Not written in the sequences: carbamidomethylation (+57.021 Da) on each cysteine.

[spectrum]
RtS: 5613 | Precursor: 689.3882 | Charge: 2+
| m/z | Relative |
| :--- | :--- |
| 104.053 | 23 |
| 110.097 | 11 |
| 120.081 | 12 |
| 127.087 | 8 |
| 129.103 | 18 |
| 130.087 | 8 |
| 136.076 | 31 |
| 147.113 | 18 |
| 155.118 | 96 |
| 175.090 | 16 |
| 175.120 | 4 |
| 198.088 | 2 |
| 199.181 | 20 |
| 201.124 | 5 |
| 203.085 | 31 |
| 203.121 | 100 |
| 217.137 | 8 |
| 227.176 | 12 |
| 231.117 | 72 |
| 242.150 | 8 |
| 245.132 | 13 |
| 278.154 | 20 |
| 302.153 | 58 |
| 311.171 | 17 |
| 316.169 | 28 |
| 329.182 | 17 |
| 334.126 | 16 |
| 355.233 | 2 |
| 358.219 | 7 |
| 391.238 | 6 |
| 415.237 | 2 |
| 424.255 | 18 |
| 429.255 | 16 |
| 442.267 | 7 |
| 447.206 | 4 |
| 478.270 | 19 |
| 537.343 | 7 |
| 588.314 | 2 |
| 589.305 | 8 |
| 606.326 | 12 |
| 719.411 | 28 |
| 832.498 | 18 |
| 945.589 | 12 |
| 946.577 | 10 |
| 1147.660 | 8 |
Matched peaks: 147.113: y1+ +K | 278.154: y2+ +M | 391.238: y3+ +I | 478.270: y4+ +S | 606.326: y5+ +Q | 719.411: y6+ +I | 832.498: y7+ +I | 945.589: y8+ +L | 1147.660: y10+ +AM | 231.117: b2+ +VM | 302.153: b3+ +A | 129.103: y1-H2O+ | 130.087: y1-NH3+ | 588.314: y5-H2O+ | 589.305: y5-NH3+ | 203.121: a2+ | 175.090: int(MA-CO) | 199.181: int(LI-CO) | 201.124: int(SI) | 203.085: int(MA) | 217.137: int(ML-CO) | 227.176: int(LI) | 242.150: int(IQ) | 245.132: int(ML) | 311.171: int(IQS-H2O) | 316.169: int(AML) | 329.182: int(IQS) | 334.126: int(MAM) | 355.233: int(IIQ) | 358.219: int(MLI) | 429.255: int(AMLI) | 442.267: int(IIQS) | 104.053: imm M
Proposed sequence: VMAMLIIQSIMK, 99%
Monoisotopic mass: 1376.7594 Da; Error: +1.8 ppm; Intensity explained: 76%; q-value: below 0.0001

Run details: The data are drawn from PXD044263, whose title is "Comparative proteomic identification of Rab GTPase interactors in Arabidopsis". Sample: Arabidopsis thaliana. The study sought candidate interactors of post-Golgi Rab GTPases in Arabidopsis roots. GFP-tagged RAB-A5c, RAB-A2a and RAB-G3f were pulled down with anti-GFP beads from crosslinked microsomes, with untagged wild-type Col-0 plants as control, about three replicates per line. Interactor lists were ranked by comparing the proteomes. Sample details: strain: Col-0; material: roots; treatment: naphthyl acetic acid; dose: 5 µM; time: 3 days after treatment (17 days growth); medium: 0.3x Murashige and Skoog, 1% sucrose, liquid; extract: anti-GFP co-immunoprecipitation of crosslinked microsomes. Protein cleavage by trypsin. For these measurements the instrument was Q Exactive.